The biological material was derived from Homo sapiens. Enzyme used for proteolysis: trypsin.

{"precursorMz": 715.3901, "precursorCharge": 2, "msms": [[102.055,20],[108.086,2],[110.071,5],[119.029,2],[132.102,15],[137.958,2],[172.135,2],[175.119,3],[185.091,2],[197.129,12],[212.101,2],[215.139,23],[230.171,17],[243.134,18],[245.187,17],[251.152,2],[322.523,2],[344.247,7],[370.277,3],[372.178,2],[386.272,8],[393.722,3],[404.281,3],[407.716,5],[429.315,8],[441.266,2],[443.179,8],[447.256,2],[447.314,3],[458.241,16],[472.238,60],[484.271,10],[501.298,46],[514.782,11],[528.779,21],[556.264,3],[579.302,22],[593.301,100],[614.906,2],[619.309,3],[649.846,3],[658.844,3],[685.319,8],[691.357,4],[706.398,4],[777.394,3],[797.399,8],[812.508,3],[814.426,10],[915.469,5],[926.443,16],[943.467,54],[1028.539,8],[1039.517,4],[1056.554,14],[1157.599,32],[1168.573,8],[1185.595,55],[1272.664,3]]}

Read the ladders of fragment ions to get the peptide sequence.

The precursor has m/z 715.3901 and charge 2+, which gives a neutral mass of 1428.766 Da.

Series: b; read from: N-terminus; start: a proton (1.007):
b1 386.272: +385.265 = R with the terminal +229.16
b2 501.298: +115.026 = D
b? 814.426: +313.128 = unidentified residues
b? 943.467: +129.041 = E
b? 1056.554: +113.087 = L/I
b? 1185.595: +129.041 = E
Gap from the last b ion to MH+ - H2O: 226.17 = possibly L/I + L/I

What the steps support is (+229.16)-RD<gap 313.128>ELE<gap 226.17>; they leave the rest open. L stands for leucine or isoleucine, which have the same mass.

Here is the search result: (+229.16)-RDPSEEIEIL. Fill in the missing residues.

313.128 = PSE (calculated 313.127)
226.17 = IL (calculated 226.168)
Total: 1428.766 Da calculated, 1428.766 Da from the precursor.

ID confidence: 99%
Peak assignments: imm E 102.055; y1 132.102; int PS 185.091; int EI-CO 215.139; tag ion 230.171; int EI 243.134; y2 245.187; int EEI 372.178; b1 386.272; b5(2+) 407.716; int PSEE 443.179; b6(2+) 472.238; b2-NH3 484.271; b2 501.298; b7(2+) 528.779; int PSEEI 556.264; b8(2+) 593.301; b9(2+) 649.846; b5-NH3 797.399; b5 814.426; a6 915.469; b6-NH3 926.443; b6 943.467; b7-NH3 1039.517; b7 1056.554; a8 1157.599; b8-NH3 1168.573; b8 1185.595